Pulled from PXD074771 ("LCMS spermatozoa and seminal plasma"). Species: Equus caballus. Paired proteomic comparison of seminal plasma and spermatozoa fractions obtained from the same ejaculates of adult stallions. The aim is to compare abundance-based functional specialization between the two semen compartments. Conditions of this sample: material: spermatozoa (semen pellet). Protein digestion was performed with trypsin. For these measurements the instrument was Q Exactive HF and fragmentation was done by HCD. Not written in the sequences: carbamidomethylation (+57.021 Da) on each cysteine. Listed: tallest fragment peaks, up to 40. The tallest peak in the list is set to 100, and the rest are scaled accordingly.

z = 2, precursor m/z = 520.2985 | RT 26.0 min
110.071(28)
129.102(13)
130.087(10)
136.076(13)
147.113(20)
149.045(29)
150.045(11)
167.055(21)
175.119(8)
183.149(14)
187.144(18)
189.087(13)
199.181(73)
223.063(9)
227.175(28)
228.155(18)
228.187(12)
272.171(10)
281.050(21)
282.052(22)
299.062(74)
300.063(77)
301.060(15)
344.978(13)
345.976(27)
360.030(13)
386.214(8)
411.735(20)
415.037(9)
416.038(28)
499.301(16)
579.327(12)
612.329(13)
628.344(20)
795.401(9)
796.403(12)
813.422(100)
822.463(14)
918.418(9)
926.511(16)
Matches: {"LLGQEINPR": "99%"}
Modifications: none
Elemental formula: C45H78N14O14
Theoretical neutral mass: 1038.5822 Da
Error: +0.2 ppm
Share of listed intensity explained: 34%
Organism: Equus caballus
Neutral mass: 1038.582 Da
Peak assignments: 175.119 y1; 199.181 a2; 227.175 b2; 272.171 y2; 386.214 y3; 499.301 y4; 628.344 y5; 795.401 y7-H2O; 796.403 y7-NH3; 813.422 y7; 926.511 y8